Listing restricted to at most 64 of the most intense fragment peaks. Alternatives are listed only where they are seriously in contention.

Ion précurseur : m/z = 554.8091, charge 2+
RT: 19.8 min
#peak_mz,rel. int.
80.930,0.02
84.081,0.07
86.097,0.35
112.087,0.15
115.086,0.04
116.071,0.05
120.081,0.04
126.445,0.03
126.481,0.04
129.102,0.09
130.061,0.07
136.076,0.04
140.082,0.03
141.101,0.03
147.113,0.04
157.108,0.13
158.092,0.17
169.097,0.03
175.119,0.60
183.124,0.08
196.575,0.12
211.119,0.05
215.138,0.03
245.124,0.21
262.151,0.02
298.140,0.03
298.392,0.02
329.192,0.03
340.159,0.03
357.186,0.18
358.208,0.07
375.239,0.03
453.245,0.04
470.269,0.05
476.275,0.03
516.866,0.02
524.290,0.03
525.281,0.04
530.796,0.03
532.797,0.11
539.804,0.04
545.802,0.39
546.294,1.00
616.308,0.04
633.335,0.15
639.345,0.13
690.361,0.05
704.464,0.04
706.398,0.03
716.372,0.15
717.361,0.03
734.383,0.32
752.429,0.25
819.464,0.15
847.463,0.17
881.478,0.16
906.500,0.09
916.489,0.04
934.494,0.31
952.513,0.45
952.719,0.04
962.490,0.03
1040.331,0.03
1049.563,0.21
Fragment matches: 86.097 imm L/I, 112.087 imm R-NH3, 136.076 imm Y, 157.108 y1-H2O, 158.092 y1-NH3, 175.119 y1, 211.119 b2-NH3, 215.138 TL internal, 245.124 y2-NH3, 262.151 y2, 329.192 a3, 340.159 b3-NH3, 357.186 b3, 358.208 y3-NH3, 375.239 y3, 453.245 b4-NH3, 470.269 b4, 476.275 y4, 545.802 prec-H2O²⁺, 546.294 prec-NH3²⁺, 616.308 b5-NH3, 633.335 b5, 639.345 y5, 716.372 b6-H2O, 717.361 b6-NH3, 734.383 b6, 752.429 y6, 847.463 b7, 881.478 y7, 906.500 a8, 916.489 b8-H2O, 934.494 b8, 952.513 y8
Top hit: RAELYTLSR
Est. probability: 99%
Alternative assignments: none found
Elemental formula: C48H81N15O15; Calculated mass: 1107.6037 Da; Share of listed intensity explained: 78%; Measured neutral mass: 1107.604 Da; Order not fixed by the main ion series: none

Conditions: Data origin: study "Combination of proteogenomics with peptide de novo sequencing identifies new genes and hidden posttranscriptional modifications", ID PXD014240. Taxonomy: Sordaria macrospora. Sample details: strain: R19027 (wild type); genotype: wild type; genome: PRJNA391581; material: mycelium; time: 7 days; medium: BMM liquid medium; method: trypsin digestion, pH 8. Digestion protease: trypsin.